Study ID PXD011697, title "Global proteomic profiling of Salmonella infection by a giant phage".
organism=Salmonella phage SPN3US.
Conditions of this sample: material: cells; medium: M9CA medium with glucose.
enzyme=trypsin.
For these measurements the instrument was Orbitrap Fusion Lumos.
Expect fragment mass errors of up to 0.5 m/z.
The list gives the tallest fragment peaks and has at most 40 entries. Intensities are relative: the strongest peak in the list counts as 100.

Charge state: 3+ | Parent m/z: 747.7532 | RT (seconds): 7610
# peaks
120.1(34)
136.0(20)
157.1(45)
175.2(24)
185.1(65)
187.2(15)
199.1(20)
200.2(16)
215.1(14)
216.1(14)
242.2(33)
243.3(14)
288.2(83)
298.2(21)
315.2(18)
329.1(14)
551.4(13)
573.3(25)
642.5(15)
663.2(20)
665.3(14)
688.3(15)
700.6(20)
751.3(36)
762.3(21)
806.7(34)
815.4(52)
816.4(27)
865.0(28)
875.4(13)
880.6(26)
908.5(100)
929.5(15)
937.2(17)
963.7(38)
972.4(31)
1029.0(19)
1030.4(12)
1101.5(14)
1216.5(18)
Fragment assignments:
175.2: y1
288.2: y2
573.3: y5
688.3: y6
816.4: y7
929.5: y8
1101.5: y10
551.4: y10++
1216.5: y11
665.3: y12++
751.3: y14++
815.4: y15++
865.0: y16++
908.5: y17++
972.4: y18++
1029.0: y19++
185.1: b2
298.2: b3
963.7: y18-H2O++
157.1: a2 or y1-H2O
Candidate sequences:
* ALIQSVQTAIDATIKDIGDLR: 0.99
Modified residues: none; Formula: C97H169N27O33; Theoretical neutral mass: 2240.2376 Da; Precursor mass error: +0.1 ppm; Bonds covered: 15 of 20; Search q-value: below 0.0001; Protein match: Putative virion structural protein 20 (SPN3US_0167, G5DER0); Position in protein: 227-247; Taxon: Salmonella phage; Observed mass: 2240.238 Da